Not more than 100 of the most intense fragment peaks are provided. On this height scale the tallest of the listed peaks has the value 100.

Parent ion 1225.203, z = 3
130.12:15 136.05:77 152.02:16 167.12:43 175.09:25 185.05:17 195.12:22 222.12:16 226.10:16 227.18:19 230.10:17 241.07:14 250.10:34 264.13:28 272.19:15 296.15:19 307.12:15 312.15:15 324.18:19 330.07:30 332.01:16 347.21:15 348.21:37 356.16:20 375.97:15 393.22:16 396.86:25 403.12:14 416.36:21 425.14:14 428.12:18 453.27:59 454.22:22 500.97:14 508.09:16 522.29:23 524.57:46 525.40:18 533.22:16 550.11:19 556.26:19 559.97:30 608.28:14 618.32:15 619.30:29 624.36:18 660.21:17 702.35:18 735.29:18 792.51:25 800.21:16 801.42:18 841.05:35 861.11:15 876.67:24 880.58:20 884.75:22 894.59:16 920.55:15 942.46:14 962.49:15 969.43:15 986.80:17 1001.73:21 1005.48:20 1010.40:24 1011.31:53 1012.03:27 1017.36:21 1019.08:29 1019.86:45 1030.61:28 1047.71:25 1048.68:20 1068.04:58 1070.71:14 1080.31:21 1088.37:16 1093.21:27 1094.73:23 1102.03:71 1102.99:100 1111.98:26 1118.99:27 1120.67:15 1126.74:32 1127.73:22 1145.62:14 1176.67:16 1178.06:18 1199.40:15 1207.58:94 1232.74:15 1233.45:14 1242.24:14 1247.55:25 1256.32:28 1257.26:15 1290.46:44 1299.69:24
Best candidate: no confident match
Precursor neutral mass: 3672.587 Da

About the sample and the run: organism=Mus musculus. Measured on Orbitrap Fusion Lumos. Low-resolution MS/MS; allow 0.5 m/z on fragment masses.